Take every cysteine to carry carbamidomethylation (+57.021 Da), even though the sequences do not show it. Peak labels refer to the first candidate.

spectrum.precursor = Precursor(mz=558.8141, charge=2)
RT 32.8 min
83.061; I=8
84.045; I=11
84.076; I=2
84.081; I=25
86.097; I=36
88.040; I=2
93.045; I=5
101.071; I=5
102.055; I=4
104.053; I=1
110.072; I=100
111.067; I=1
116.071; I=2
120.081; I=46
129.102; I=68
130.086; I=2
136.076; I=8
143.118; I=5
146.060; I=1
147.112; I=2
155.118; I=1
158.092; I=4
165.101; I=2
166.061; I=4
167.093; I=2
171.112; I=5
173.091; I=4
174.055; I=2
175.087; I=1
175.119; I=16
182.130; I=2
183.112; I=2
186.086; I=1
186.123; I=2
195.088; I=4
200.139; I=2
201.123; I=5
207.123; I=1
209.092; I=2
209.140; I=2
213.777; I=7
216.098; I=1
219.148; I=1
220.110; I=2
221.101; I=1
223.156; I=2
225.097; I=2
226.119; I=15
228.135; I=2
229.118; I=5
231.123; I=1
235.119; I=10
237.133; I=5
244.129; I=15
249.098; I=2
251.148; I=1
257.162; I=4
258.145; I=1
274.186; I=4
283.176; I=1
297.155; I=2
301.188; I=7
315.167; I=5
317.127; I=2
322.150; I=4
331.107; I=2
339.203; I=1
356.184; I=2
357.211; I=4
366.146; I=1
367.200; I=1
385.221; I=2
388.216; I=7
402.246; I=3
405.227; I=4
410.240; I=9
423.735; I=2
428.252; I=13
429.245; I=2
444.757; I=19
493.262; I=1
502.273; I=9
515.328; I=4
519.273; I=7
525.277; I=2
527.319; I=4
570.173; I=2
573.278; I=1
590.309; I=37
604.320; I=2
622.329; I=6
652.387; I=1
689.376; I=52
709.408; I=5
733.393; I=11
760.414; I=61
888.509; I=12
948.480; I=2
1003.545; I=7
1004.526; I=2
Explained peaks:
84.081 → immonium K-NH3
86.097 → immonium L/I
88.040 → immonium D
104.053 → immonium M
158.092 → y1-NH3
175.119 → y1
201.123 → a2
229.118 → b2
257.162 → y2-NH3
274.186 → y2
315.167 → int(DKA)
317.127 → int(ANM)
339.203 → b3-H2O
357.211 → b3
405.227 → y3
410.240 → b4-H2O
428.252 → b4
444.757 → y8^2
493.262 → y9-H2O^2
502.273 → y9^2
519.273 → y4
527.319 → b5
573.278 → y5-NH3
590.309 → y5
689.376 → y6
760.414 → y7
888.509 → y8
1003.545 → y9
Candidates, best first:
  IDKAVANMVR (very high)
Formula: C47H85N15O14S
Error: +1.4 ppm
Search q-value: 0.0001
Source protein: MIB/HERC2 domain-containing protein (DPMN_077952, A0A9D3YQA5)
Protein positions: 237-246
Precursor neutral mass: 1115.614 Da
Stretches of unproven order: none

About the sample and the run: Species sampled: Dreissena polymorpha. Proteolysis was carried out with trypsin. MS used: Q Exactive HF.